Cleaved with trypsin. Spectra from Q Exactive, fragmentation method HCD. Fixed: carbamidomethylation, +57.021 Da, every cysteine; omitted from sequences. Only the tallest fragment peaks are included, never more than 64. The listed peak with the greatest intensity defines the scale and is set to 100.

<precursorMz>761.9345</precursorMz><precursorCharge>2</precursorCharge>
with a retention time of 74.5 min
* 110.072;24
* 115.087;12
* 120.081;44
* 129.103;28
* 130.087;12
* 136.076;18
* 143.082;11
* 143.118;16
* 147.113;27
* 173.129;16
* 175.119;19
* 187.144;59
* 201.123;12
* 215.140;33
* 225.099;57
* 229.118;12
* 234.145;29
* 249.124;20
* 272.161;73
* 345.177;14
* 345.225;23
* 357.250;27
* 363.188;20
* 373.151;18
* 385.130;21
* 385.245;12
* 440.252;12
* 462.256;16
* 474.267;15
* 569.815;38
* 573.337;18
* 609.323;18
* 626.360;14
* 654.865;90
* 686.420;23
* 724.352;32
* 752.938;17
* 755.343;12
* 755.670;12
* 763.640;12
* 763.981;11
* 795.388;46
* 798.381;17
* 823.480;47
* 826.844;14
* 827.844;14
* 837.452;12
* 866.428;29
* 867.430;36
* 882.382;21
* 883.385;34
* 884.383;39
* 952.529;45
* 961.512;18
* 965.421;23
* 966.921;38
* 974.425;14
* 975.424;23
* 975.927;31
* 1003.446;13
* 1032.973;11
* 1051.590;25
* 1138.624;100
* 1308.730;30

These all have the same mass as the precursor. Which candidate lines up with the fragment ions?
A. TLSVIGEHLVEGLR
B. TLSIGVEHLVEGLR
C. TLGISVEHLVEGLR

Select C (TLGISVEHLVEGLR). In terms of matched b and y ions, the counts are 11 for A, 12 for B and 17 for C.

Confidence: 99%
Ions assigned:
175.119 → y1
345.225 → y3
474.267 → y4
573.337 → y5
686.420 → y6
823.480 → y7
952.529 → y8
1051.590 → y9
1138.624 → y10
569.815 → y10 2+
626.360 → y11 2+
1308.730 → y12
654.865 → y12 2+
215.140 → b2
272.161 → b3
385.245 → b4
837.452 → b8
187.144 → a2
357.250 → a4
173.129 → int IS-CO
201.123 → int IS
229.118 → int VE
110.072 → Imm-H